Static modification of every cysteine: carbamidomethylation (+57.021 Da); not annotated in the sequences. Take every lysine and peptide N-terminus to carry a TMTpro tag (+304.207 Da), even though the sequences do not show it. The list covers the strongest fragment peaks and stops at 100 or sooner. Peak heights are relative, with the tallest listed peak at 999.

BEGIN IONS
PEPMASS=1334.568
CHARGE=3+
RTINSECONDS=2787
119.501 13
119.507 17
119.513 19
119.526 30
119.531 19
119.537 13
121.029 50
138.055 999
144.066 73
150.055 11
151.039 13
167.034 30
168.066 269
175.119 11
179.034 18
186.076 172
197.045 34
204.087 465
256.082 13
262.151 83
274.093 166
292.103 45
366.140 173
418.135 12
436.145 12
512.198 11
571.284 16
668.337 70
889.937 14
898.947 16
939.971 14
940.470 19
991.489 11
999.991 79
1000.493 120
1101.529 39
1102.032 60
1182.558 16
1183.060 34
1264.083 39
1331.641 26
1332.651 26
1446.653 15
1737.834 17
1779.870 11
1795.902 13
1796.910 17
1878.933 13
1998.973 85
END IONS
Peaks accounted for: 175.12 -> y1, 262.15 -> y2, 571.28 -> y5, 668.34 -> y6, 1101.53 -> y10, 138.06 -> HexNAc fragment, 144.07 -> HexNAc fragment, 168.07 -> HexNAc-2H2O, 186.08 -> HexNAc-H2O, 204.09 -> HexNAc, 274.09 -> NeuAc-H2O, 292.10 -> NeuAc, 366.14 -> HexHexNAc, 512.20 -> HexHexNAcFuc, 999.99 -> Y1²⁺, 1182.56 -> Y3²⁺, 1795.90 -> Y0, 1998.97 -> Y1, 1000.49 -> Y1²⁺ 13C, 1183.06 -> Y3²⁺ 13C, 1796.91 -> Y0 13C
Candidate sequences:
1. FENQTGFPPPDSR with an N-glycan of about 2206 Da, composition not settled [0.90]
Measured neutral mass: 4000.682 Da

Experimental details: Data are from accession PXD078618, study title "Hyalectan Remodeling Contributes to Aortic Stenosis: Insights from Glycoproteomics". The origin of the sample is Homo sapiens. Guanidine HCl extracts of valve leaflets; reduction, alkylation, trypsin/LysC digestion, C18 cleanup, TMTpro 16plex labelling, HILIC-Z glycopeptide enrichment into 16 fractions; nanoLC C18 on Orbitrap Ascend with HCD-alt-EThcD. Digested with trypsin. Measured on Orbitrap Ascend (HCD).